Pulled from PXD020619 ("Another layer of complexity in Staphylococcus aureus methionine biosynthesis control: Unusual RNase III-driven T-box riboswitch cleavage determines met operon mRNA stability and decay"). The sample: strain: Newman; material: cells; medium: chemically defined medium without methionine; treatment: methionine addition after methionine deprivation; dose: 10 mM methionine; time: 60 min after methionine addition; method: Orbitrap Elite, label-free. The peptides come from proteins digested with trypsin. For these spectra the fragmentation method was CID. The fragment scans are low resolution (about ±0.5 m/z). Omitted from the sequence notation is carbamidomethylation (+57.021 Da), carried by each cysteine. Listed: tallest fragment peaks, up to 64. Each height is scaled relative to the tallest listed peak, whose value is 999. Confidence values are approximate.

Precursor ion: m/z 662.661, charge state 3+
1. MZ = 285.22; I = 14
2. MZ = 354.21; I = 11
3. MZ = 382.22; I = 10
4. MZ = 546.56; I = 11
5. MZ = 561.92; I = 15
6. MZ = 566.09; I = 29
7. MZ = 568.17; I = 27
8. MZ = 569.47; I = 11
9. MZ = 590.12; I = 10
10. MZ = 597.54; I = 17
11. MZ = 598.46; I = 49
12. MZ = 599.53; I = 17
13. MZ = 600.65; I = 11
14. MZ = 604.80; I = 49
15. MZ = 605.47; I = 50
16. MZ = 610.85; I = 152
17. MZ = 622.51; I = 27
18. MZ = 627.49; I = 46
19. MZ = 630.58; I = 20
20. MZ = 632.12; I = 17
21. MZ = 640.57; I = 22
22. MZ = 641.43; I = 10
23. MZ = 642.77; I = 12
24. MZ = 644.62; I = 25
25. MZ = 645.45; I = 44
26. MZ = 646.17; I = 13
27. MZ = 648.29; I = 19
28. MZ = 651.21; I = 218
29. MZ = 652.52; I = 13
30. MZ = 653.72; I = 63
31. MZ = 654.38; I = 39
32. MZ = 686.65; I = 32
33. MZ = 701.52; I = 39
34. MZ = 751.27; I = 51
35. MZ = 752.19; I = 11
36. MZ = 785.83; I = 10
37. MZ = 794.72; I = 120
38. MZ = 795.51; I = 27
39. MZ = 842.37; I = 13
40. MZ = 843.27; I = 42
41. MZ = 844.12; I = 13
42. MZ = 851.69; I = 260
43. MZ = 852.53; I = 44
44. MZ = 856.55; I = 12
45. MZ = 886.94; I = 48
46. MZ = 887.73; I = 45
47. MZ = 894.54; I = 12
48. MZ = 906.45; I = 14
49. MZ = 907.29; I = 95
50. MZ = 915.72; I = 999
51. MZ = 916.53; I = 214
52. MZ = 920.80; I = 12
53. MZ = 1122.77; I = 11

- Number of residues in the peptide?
  Peptide length = 19 residues.

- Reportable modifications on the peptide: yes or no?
  No, none to report.

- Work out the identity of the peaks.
  y10++ = 566.09; y11++ +L = 622.51; y12++ +Q = 686.65; y13++ +E = 751.27; y14++ +S = 794.72; y15++ +N = 851.69; y15+++ = 568.17; y16++ +A = 886.94; y17++ +G = 915.72; y17+++ = 610.85; y17-NH3++ = 907.29

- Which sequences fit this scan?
  #1 GVGANSEQLSAMNHDSLKK 0.99

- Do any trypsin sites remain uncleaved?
  n = 1; after K18.